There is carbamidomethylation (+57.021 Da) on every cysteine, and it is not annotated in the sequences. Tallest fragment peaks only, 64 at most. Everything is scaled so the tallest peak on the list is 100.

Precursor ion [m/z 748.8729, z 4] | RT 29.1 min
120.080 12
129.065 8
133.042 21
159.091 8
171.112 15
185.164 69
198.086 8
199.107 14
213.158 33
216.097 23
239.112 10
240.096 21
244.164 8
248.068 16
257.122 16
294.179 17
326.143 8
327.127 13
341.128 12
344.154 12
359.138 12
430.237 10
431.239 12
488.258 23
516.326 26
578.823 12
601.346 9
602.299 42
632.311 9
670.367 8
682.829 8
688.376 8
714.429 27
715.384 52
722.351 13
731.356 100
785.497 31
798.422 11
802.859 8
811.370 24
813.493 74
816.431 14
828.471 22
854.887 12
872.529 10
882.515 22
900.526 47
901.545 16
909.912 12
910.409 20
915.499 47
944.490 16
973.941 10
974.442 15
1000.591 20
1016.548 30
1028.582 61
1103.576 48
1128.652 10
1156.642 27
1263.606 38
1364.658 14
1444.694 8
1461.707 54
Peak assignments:
294.179	y2
431.239	y3
488.258	y4
602.299	y5
715.384	y6
828.471	y7
915.499	y8
1016.548	y9
1103.576	y10
1263.606	y11
632.311	y11^2+
1364.658	y12
682.829	y12^2+
1461.707	y13
731.356	y13^2+
811.370	y14^2+
854.887	y15^2+
213.158	b2
516.326	b4
714.429	b6
813.493	b7
900.526	b8
1028.582	b9
1156.642	b10
578.823	b10^2+
722.351	y13-H2O^2+
802.859	y14-NH3^2+
909.912	y16-H2O^2+
910.409	y16-NH3^2+
973.941	y17-H2O^2+
882.515	b8-H2O
185.164	a2
785.497	a7
872.529	a8
1000.591	a9
1128.652	a10
171.112	internal-PT-CO
198.086	internal-SQ-H2O
199.107	internal-PT
216.097	internal-SQ
248.068	internal-SC
257.122	internal-QQ
326.143	internal-SQQ-H2O
341.128	internal-CPT-H2O
344.154	internal-SQQ
359.138	internal-CPT
120.080	imm. F
133.042	imm. C(cam)
974.442	y17-H2O^2+ isotope
Top hit: VLFRPTVSQQQSCPTCSTSLLNGHFK
Chance of being right: 99%
Formula: C129H206N38O40S2
Calculated monoisotopic mass: 2991.4695 Da
Matched intensity: 88%
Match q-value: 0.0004
From protein: Inter-alpha-trypsin inhibitor heavy chain H1 (ITIH1, P19827)
Observed mass: 2991.462 Da
Specificity: one end was not made by the enzyme

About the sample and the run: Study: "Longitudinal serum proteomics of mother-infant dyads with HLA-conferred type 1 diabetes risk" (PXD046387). The sample was prepared from Homo sapiens. Sample conditions: material: cord blood serum; clinical group: HLA-conferred type 1 diabetes risk; time: birth. Proteolytic enzyme: trypsin. Run on Q Exactive HF, fragmented with HCD.